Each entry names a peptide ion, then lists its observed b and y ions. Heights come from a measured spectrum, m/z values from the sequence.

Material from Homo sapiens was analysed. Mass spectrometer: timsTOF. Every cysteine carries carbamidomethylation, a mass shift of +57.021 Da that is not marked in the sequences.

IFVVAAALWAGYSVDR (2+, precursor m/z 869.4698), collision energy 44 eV
(360.23 78.7) = b3; (476.25 100.0) = y4; (530.33 53.2) = b5; (601.37 39.0) = b6; (639.31 38.3) = y5;
(672.41 22.0) = b7; (696.33 32.6) = y6; (767.37 29.8) = y7; (785.49 75.9) = b8; (953.45 40.4) = y8;
(1066.53 42.6) = y9; (1137.57 14.9) = y10; (1279.64 34.7) = y12

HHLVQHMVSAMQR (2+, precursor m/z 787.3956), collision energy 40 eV
(275.13 48.2) = b2; (388.21 100.0) = b3; (434.22 48.2) = y3; (487.28 62.5) = b4; (592.29 50.0) = y5;
(615.34 41.1) = b5; (691.36 37.5) = y6; (822.40 33.0) = y7; (959.45 22.3) = y8; (1069.54 8.0) = b9;
(1087.51 70.6) = y9; (1186.58 59.8) = y10; (1299.67 47.3) = y11

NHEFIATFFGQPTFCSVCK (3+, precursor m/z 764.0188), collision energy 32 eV
(381.15 54.0) = b3; (493.24 64.9) = y4; (499.73 78.1) = y8²⁺; (528.22 16.1) = b4; (554.27 61.3) = b9²⁺;
(563.75 45.3) = y9²⁺; (582.78 72.3) = b10²⁺; (641.30 48.2) = b5; (653.27 49.6) = y5; (712.34 42.3) = b6;
(800.34 52.5) = y6; (813.39 24.1) = b7; (901.39 40.9) = y7; (960.46 46.7) = b8; (998.44 100.0) = y8;
(1107.53 15.3) = b9; (1126.50 48.9) = y9; (1164.55 16.8) = b10; (1183.52 39.4) = y10; (1292.61 6.6) = b11;
(1330.59 21.9) = y11

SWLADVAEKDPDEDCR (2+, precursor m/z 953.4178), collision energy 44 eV
(274.12 55.1) = b2; (335.15 80.4) = y2; (387.20 41.3) = b3; (450.18 89.8) = y3; (573.27 41.3) = b5;
(579.22 72.5) = y4; (672.34 94.2) = b6; (791.30 100.0) = y6; (872.41 38.4) = b8; (906.33 47.1) = y7;
(1000.51 23.9) = b9; (1034.42 39.1) = y8; (1115.54 34.8) = b10; (1163.46 21.0) = y9; (1333.57 40.6) = y11;
(1448.60 26.1) = y12

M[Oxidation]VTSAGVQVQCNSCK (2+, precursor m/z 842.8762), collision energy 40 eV
(247.11 45.4) = b2; (307.14 53.6) = y2; (348.16 89.7) = b3; (435.19 43.3) = b4; (506.23 68.0) = b5;
(563.25 56.7) = b6; (662.32 82.5) = b7; (790.38 100.0) = b8; (895.38 42.3) = y7; (1023.43 37.1) = y8;
(1179.52 54.6) = y10; (1250.56 64.9) = y11

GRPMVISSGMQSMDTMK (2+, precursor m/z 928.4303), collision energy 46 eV
(379.20 90.7) = y3; (442.22 53.5) = b4; (494.23 11.6) = y4; (625.27 58.2) = y5; (654.38 12.8) = b6;
(741.41 100.0) = b7; (1144.56 53.5) = b11

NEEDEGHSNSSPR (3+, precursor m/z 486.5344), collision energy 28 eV
(421.20 61.6) = y8²⁺; (446.24 23.2) = y4; (485.72 100.0) = y9²⁺; (543.23 60.7) = y10²⁺; (560.28 48.2) = y5;
(647.31 47.3) = y6; (672.28 62.5) = y12²⁺; (784.37 94.6) = y7; (841.39 46.4) = y8; (1085.46 77.7) = y10

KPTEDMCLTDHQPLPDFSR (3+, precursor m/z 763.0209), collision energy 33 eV
(409.22 55.7) = y3; (621.30 63.4) = y5; (656.82 84.7) = y11²⁺; (664.78 76.3) = b11²⁺; (702.31 23.7) = b6;
(713.36 55.7) = y12²⁺; (728.81 69.5) = b12²⁺; (831.44 80.9) = y7; (858.90 60.3) = y14²⁺; (916.41 100.0) = y15²⁺;
(939.92 53.4) = b16²⁺; (1031.45 63.4) = y17²⁺; (1096.55 15.3) = y9; (1211.58 8.4) = y10; (1312.63 31.3) = y11

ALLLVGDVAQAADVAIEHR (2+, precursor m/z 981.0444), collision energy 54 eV
(298.21 52.9) = b3; (312.18 77.9) = y2; (411.30 73.1) = b4; (441.22 100.0) = y3; (510.36 65.4) = b5;
(554.30 78.9) = y4; (567.39 59.6) = b6; (625.34 19.2) = y5; (682.41 52.9) = b7; (724.41 51.0) = y6;
(781.48 39.4) = b8; (839.44 52.9) = y7; (852.52 29.8) = b9; (910.47 89.4) = y8; (980.58 36.5) = b10;
(981.51 40.4) = y9; (1109.57 30.8) = y10; (1180.61 52.9) = y11; (1237.68 44.2) = b13; (1394.70 56.7) = y13;
(1451.72 59.6) = y14; (1550.79 65.4) = y15; (1663.88 45.2) = y16

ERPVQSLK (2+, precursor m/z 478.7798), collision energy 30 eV
(482.27 80.2) = b4; (610.33 38.5) = b5; (671.41 78.0) = y6; (697.36 100.0) = b6; (810.45 59.3) = b7;
(827.51 54.9) = y7

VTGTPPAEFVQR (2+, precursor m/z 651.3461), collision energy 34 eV
(258.14 97.1) = b3; (359.19 57.3) = b4; (549.31 50.5) = y4; (553.30 100.0) = b6; (678.36 82.5) = y5;
(749.39 61.2) = y6; (846.45 79.6) = y7; (943.50 62.2) = y8; (1044.55 21.4) = y9; (1101.57 65.0) = y10;
(1202.62 100.0) = y11

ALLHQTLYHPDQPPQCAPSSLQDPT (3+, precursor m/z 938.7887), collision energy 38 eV
(332.15 100.0) = y3; (844.40 32.3) = y8; (985.98 23.8) = b17²⁺; (1299.62 42.3) = b23²⁺; (1397.64 41.5) = y13